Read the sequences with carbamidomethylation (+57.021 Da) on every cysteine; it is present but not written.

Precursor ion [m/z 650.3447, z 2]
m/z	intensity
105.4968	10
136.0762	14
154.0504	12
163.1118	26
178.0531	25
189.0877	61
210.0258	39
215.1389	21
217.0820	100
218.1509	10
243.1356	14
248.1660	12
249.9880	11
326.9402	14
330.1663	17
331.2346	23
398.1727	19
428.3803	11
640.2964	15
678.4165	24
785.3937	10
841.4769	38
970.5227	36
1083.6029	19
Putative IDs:
#1 SEIEYYALLAK (confident, 99%)
PTMs: none
Monoisotopic mass: 1298.6758 Da
Explained intensity: 68%
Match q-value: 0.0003
Residues the ladder does not order: S1-E2, Y6-L8, A10-K11
What each peak is:
136.0762 imm(Y)
189.0877 a2
215.1389 int. EI-CO
217.0820 b2
218.1509 y2
243.1356 int. EI
330.1663 b3
331.2346 y3
398.1727 int. YYA
678.4165 y6
841.4769 y7
970.5227 y8
1083.6029 y9

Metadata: The digest was prepared with trypsin. Run on Q Exactive, fragmented with HCD.